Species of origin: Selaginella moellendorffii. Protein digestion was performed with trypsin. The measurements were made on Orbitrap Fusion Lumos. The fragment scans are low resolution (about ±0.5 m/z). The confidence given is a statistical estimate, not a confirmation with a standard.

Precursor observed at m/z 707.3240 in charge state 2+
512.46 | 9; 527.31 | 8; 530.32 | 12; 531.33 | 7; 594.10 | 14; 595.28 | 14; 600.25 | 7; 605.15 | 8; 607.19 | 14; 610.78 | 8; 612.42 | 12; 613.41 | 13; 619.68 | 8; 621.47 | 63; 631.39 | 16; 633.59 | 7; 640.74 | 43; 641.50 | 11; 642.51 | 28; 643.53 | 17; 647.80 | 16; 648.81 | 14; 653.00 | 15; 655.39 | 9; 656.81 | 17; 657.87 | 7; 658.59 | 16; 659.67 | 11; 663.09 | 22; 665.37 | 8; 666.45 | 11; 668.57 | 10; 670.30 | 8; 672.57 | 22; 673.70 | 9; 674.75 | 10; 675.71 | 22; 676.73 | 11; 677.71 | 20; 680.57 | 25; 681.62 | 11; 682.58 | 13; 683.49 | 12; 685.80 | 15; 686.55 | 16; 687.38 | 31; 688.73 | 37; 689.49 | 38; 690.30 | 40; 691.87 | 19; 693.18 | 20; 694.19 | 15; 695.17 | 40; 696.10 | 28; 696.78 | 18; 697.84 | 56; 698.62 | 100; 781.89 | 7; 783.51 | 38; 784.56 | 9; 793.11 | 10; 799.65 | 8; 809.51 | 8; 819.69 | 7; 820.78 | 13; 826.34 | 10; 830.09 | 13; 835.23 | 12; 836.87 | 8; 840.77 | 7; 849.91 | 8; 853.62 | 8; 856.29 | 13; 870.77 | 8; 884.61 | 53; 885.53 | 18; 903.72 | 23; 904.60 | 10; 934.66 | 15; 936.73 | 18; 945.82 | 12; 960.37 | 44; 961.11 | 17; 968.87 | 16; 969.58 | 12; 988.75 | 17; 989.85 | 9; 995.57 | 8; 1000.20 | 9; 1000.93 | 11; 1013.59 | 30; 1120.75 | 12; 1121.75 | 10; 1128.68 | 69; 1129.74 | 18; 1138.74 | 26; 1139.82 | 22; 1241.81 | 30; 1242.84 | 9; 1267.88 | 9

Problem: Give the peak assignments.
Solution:
mz,ion
512.46,b5-H2O
530.32,b5
595.28,y5
613.41,b6-H2O
621.47,y11 2+
631.39,b6
698.62,precursor-H2O 2+
783.51,y7
784.56,y7 M+1
819.69,b8
884.61,y8
885.53,y8 M+1
934.66,b9
1013.59,y9
1120.75,b11
1121.75,b11 M+1
1128.68,y10
1129.74,y10 M+1
1241.81,y11
1242.84,y11 M+1

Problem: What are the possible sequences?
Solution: TAIDETSTDGEFK
Assignment confidence: 0.99